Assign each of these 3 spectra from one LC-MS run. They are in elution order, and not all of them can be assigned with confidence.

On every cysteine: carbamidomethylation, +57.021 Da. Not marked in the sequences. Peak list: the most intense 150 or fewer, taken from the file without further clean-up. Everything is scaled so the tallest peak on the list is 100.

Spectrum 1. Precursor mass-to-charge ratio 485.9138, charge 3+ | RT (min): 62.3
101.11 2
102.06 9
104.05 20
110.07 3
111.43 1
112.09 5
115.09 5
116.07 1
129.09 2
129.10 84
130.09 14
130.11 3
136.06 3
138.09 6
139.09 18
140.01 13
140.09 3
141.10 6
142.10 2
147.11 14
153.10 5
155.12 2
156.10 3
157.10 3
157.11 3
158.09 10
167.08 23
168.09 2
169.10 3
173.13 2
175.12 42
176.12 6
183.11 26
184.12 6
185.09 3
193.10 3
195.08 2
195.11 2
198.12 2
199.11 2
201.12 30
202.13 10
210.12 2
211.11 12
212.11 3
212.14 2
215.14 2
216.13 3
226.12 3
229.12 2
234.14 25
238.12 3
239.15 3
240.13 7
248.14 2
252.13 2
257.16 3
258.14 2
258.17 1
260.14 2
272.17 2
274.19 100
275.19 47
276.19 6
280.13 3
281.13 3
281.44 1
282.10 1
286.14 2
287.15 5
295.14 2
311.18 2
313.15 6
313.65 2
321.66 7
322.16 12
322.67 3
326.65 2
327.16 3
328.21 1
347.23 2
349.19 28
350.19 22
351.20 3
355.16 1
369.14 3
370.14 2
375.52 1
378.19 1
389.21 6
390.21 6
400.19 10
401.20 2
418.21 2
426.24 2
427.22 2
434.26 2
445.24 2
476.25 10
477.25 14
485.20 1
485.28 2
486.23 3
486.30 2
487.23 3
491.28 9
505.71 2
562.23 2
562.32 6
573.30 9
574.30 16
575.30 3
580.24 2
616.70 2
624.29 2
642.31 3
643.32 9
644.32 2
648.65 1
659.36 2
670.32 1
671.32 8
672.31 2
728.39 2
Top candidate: MKKELS(ph)PAGSISK, 0.90
Bonds covered: 7 of 12 | Measured neutral mass: 1454.720 Da
Fragment matches:
immonium K: 101.11
immonium E: 102.06
immonium M: 104.05
y(1)-H2O: 129.10
y(1)-NH3: 130.09
y(1)-H2O M+1: 130.11
y(1): 147.11
y(2)-H2O: 216.13
y(2): 234.14
b(2): 260.14
y(3): 347.23
y(4): 434.26
y(5): 491.28
y(6): 562.32
y(8)-H3PO4: 728.39

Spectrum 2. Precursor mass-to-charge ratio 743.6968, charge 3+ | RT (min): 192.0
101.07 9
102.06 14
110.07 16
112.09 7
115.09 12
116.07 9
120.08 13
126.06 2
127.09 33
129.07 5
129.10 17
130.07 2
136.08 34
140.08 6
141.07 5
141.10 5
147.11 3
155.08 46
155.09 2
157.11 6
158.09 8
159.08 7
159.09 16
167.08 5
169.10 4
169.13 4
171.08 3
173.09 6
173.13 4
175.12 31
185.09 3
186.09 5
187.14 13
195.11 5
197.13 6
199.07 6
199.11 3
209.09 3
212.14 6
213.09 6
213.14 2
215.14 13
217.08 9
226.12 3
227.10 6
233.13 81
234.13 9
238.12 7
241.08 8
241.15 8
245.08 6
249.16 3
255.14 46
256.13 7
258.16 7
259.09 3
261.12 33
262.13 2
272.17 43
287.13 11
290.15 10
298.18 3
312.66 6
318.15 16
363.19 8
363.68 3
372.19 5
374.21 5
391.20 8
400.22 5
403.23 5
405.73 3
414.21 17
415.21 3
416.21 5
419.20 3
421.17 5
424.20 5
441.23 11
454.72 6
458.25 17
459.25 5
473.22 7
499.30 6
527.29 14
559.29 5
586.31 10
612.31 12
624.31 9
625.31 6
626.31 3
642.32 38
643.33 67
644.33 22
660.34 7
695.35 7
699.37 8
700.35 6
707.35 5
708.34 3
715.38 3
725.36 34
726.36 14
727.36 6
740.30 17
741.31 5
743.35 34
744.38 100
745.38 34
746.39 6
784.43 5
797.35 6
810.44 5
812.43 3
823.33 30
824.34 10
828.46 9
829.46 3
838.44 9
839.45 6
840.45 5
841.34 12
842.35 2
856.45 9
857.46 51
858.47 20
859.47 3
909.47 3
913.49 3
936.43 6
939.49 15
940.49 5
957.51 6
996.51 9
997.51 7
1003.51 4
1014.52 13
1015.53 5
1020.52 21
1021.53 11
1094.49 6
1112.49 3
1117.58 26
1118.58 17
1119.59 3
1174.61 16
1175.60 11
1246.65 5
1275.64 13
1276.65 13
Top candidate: RTS(ph)SLDTITGPYLTGQWPR, 0.50; alternatively RTSS(ph)LDTITGPYLTGQWPR, 0.45
The fragments leave the site open.
Measured neutral mass: 2228.069 Da
Fragment matches for the leading candidate:
immonium Q: 101.07
immonium R-NH3: 112.09
int. GP-CO: 127.09
immonium Y: 136.08
int. TG-H2O: 141.07
int. GP: 155.08
y(1)-H2O: 157.11
y(1)-NH3: 158.09
int. TG: 159.08
immonium W: 159.09
y(1): 175.12
int. GQ: 186.09
int. TI-CO: 187.14
int. TI-H2O: 197.13
int. DT-H2O: 199.07
int. TI: 215.14
int. DT: 217.08
int. PY-CO: 233.13
int. PY-CO M+1: 234.13
int. TGP-H2O: 238.12
y(2)-NH3: 255.14
int. TGP: 256.13
b(2): 258.16
int. PY: 261.12
int. PY M+1: 262.13
y(2): 272.17
int. TGQ: 287.13
int. GPY: 318.15
b(7)-H3PO4++: 372.19
int. PYL: 374.21
b(4)-H3PO4: 414.21
b(4)-H3PO4 M+1: 415.21
b(7)++: 421.17
y(3)-NH3: 441.23
y(3): 458.25
y(3) M+1: 459.25
b(5)-H3PO4: 527.29
y(9)++: 559.29
y(4): 586.31
b(6)-H3PO4: 642.32
y(5): 643.33
y(5) M+1: 644.33
int. PYLTGQ: 660.34
b(6): 740.30
b(7)-H2O: 823.33
b(7)-H2O M+1: 824.34
b(7): 841.34
b(7) M+1: 842.35
b(8)-H3PO4: 856.45
y(7): 857.46
y(7) M+1: 858.47
y(7) M+2: 859.47
b(8)-H2O: 936.43
b(10)-H3PO4: 1014.52
b(10)-H3PO4 M+1: 1015.53
y(8): 1020.52
y(8) M+1: 1021.53
b(10)-H2O: 1094.49
b(10): 1112.49
y(9): 1117.58
y(9) M+1: 1118.58
y(9) M+2: 1119.59
y(11): 1275.64
y(11) M+1: 1276.65

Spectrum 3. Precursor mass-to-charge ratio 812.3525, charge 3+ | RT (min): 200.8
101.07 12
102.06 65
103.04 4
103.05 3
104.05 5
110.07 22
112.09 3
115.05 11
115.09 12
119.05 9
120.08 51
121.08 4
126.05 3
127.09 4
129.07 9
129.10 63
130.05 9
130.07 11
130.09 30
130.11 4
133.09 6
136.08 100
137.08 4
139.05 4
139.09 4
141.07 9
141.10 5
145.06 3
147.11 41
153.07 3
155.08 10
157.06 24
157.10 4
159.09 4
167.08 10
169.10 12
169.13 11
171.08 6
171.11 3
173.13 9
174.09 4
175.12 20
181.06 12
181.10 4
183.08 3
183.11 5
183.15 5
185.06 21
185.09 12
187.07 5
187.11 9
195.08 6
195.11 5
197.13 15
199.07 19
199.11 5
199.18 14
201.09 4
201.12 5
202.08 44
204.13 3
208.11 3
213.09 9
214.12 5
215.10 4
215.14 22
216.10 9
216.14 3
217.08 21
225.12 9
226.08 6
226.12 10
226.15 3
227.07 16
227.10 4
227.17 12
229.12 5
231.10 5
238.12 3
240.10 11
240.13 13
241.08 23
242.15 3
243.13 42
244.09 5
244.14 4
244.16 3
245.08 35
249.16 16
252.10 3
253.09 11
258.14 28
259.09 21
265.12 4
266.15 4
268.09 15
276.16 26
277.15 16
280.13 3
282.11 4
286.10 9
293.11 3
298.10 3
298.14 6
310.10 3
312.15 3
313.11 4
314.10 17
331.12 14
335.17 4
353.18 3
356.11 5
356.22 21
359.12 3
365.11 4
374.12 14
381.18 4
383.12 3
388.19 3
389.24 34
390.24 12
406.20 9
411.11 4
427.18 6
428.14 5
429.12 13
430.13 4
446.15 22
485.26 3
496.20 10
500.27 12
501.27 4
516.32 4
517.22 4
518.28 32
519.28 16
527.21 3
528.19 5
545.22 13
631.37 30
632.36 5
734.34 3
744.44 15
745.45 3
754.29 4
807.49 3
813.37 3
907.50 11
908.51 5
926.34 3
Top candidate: SNEDVNSS(ph)ELDEEYLIELEK, 0.55; alternatively SNEDVNS(ph)SELDEEYLIELEK, 0.40
The fragments leave the site open.
Measured neutral mass: 2434.036 Da
Fragment matches for the leading candidate:
immonium E: 102.06
y(1)-H2O: 129.10
y(1)-NH3: 130.09
immonium Y: 136.08
immonium Y M+1: 137.08
y(1): 147.11
a(2): 174.09
b(2)-NH3: 185.06
b(2): 202.08
y(2)-H2O: 258.14
y(2): 276.16
b(3)-H2O: 313.11
b(3)-NH3: 314.10
b(3): 331.12
int. DEE-H2O: 356.11
int. LIE: 356.22
int. NED: 359.12
int. DEE: 374.12
int. EYL-H2O: 388.19
y(3): 389.24
int. YLI: 390.24
int. EYL: 406.20
b(4)-H2O: 428.14
b(4)-NH3: 429.12
b(4)-NH3 M+1: 430.13
b(4): 446.15
int. IELE: 485.26
y(4)-H2O: 500.27
a(5): 517.22
y(4): 518.28
int. EYLI: 519.28
b(5)-H2O: 527.21
b(5)-NH3: 528.19
b(5): 545.22
y(5): 631.37
y(5) M+1: 632.36
y(6): 744.44
y(6) M+1: 745.45
y(7): 907.50
y(7) M+1: 908.51

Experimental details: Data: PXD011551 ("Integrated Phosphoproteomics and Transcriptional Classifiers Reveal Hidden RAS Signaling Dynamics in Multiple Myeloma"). Organism of origin: Homo sapiens. Recorded for this sample: health: multiple myeloma; strain: MM.1S; extract: phosphopeptide enrichment (Fe3+-IMAC). Digest: trypsin. The fragmentation method was HCD, and the measurements were made on Q Exactive Plus.